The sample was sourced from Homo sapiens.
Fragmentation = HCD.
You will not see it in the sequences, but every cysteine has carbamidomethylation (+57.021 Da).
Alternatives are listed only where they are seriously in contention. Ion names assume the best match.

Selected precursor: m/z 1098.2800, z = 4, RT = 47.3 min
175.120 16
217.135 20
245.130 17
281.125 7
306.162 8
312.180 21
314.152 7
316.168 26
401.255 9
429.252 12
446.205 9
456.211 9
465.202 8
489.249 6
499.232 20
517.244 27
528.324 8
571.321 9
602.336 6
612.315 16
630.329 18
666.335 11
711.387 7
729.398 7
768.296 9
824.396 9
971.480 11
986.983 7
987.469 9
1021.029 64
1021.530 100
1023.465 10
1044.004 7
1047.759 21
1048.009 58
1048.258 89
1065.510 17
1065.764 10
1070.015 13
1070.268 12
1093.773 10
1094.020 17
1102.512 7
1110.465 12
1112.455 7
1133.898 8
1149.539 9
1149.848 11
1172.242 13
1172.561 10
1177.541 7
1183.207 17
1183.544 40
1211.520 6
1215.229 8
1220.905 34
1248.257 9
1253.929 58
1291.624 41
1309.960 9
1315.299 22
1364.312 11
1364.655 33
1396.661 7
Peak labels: 281.125 [b4-H2O] | 446.205 [b5] | 489.249 [a6] | 499.232 [b6-H2O] | 517.244 [b6] | 602.336 [a7] | 612.315 [b7-H2O] | 630.329 [b7] | 711.387 [b8-H2O] | 729.398 [b8] | 1048.009 [y36^4+] | 1048.258 [y36^4+ 13C] | 1093.773 [parent-H2O^4+] | 1094.020 [parent-NH3^4+] | 1149.848 [y29^3+] | 1183.544 [y30^3+] | 1364.655 [y35^3+]
Match: GGSPFAIVITQQHQIHRSCTVNIM(+15.99)FGTPQEHRNMPQADA
Assignment confidence: 0.30
Lower-ranked matches: GGSPFAIVITQQHQIHRSCTVNIMFGTPQEHRNM(+15.99)PQADA 0.25
The site of the modification is ambiguous.
Precursor neutral mass: 4389.091 Da